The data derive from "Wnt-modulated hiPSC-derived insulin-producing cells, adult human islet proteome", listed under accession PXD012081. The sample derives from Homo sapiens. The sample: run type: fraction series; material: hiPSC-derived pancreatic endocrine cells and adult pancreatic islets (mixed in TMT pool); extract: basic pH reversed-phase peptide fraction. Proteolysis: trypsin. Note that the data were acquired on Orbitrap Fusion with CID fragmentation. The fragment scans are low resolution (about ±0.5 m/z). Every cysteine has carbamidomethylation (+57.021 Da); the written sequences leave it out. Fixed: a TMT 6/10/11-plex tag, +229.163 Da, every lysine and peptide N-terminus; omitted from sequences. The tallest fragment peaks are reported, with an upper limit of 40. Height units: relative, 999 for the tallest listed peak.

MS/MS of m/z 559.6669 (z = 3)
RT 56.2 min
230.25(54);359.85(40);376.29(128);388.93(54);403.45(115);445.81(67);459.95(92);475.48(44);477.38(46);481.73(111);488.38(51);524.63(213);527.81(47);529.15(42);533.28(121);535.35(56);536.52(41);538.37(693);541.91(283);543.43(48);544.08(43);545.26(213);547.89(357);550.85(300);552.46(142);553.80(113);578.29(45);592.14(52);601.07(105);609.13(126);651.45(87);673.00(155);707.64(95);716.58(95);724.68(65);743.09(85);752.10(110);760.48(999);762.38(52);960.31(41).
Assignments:
* 359.85 = b2²⁺ +KM
* 403.45 = b3²⁺ +S
* 459.95 = b4²⁺ +L
* 488.38 = b5²⁺ +G
* 552.46 = b6²⁺ +Q
* 609.13 = b7²⁺ +L
* 673.00 = b8²⁺ +Q
* 716.58 = b9²⁺ +S
* 752.10 = b10²⁺ +A
* 543.43 = b6-H2O²⁺
* 707.64 = b9-H2O²⁺
* 743.09 = b10-H2O²⁺
* 553.80 = parent-H2O³⁺
Call: KMSLGQLQSAR (almost certain, 99%)
Chemical formula: C66[13C]8H131N19[15N]2O20S; Calculated mass: 1675.9809 Da; Error: -1.2 ppm; Share of listed intensity explained: 23%; Bond coverage: 9 of 10